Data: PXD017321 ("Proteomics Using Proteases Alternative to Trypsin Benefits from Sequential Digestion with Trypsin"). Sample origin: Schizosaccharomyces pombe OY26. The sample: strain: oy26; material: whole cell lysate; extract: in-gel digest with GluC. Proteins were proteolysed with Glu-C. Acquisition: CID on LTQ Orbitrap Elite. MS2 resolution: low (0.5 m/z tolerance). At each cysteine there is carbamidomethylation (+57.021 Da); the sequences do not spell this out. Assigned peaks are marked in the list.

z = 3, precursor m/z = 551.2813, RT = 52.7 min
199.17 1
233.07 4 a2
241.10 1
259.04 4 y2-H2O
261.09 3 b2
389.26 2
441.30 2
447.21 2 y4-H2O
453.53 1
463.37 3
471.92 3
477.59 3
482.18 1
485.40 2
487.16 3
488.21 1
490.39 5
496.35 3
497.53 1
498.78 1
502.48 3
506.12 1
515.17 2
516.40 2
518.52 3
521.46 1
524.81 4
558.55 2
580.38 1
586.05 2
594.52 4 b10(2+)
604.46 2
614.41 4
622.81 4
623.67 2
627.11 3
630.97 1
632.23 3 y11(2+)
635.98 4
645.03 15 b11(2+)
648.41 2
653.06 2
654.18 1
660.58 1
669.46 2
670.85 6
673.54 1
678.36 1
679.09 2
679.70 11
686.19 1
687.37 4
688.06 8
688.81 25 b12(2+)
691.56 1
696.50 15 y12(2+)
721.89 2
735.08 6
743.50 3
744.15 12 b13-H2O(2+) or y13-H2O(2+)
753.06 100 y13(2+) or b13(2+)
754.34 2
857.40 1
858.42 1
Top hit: FLQANKRDITTSEE, 0.99
Molecular formula: C70H114N20O26
Monoisotopic mass: 1650.8213 Da
Error: +0.5 ppm
Backbone bonds with an ion: 5 of 13
Observed mass: 1650.822 Da